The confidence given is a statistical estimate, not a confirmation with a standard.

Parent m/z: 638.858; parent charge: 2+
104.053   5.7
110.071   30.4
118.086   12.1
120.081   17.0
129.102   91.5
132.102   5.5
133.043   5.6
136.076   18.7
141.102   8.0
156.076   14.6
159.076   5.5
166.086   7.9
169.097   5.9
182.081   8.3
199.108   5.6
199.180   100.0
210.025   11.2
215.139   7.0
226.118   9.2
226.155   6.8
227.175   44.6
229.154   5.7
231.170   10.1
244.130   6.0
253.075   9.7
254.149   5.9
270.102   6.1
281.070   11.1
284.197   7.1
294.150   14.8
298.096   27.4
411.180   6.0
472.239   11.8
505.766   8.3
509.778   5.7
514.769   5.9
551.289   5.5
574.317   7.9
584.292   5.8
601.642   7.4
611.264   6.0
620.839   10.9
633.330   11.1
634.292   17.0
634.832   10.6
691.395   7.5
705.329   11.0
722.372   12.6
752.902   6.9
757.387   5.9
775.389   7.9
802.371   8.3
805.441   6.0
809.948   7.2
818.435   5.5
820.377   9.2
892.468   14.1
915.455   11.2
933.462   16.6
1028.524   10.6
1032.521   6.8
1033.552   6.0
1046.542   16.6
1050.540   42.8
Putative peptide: LLGTSNSGKSTIV [99%]
PTMs: none
Chemical formula: C54H97N15O20
Monoisotopic mass: 1275.7034 Da
Explained intensity: 32%
Backbone bonds with an ion: 7 of 12
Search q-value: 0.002
Neutral mass: 1275.701 Da
Order not fixed by the main ion series: S7-T11
Explained peaks: 118.086 [y1], 199.180 [a2], 227.175 [b2], 231.170 [y2], 284.197 [b3], 514.769 [b11-H2O²⁺], 691.395 [y7], 805.441 [y8], 892.468 [y9], 1032.521 [y11-H2O], 1046.542 [b11], 1050.540 [y11]

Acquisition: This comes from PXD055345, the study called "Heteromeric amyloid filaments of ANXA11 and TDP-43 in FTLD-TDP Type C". Material from Homo sapiens was analysed. Experimental condition: material: prefrontal cortex, sarkosyl-insoluble filament extract; clinical group: FTLD-TDP type C; extract: sarkosyl-insoluble, chymotrypsin digest; fraction: 4. Enzyme used for proteolysis: chymotrypsin. Spectra were acquired by HCD fragmentation; the instrument was Q Exactive Plus.